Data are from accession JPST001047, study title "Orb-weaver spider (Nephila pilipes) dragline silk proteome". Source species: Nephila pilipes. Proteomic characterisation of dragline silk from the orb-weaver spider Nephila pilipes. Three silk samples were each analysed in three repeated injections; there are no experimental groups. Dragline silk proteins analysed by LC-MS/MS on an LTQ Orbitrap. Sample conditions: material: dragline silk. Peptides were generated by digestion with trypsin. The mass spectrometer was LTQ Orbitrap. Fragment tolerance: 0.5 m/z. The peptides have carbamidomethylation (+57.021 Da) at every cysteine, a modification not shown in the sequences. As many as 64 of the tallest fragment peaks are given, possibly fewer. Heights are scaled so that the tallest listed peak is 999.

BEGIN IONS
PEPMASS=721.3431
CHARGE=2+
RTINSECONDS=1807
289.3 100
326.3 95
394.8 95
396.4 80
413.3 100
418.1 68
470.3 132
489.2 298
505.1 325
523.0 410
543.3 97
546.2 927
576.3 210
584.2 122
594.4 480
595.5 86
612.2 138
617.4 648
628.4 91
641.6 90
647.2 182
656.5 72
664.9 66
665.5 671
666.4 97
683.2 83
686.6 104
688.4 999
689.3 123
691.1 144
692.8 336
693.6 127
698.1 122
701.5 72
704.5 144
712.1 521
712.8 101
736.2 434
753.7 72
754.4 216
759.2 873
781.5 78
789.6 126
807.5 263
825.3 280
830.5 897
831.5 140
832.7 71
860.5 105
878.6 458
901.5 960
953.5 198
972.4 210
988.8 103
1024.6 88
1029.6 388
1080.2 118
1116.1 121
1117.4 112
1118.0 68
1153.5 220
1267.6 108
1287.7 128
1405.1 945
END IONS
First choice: GPGGGSGAAAAAAGAEGGR
Confidence in the match: 0.99
Formula: C56H92N22O23 | Calculated mass: 1440.6706 Da | Precursor mass error: +0.7 ppm | Cleavages seen: 15 of 18 | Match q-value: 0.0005 | Taxon: Nephila pilipes
Fragment ions:
y3 289.3
y4 418.1
y5 489.2
y6 546.2
y7 617.4
y8 688.4
y9 759.2
y10 830.5
y11 901.5
y12 972.4
y13 1029.6
y17 1287.7
y18(2+) 692.8
b5 326.3
b6 413.3
b7 470.3
b9 612.2
b10 683.2
b11 754.4
b12 825.3
b14 953.5
b15 1024.6
b16 1153.5
b18 1267.6
b9-18 594.4
b12-18 807.5
p-18(2+) 712.1
b9-18 M+1 595.5
y8 M+1 689.3
y10 M+1 831.5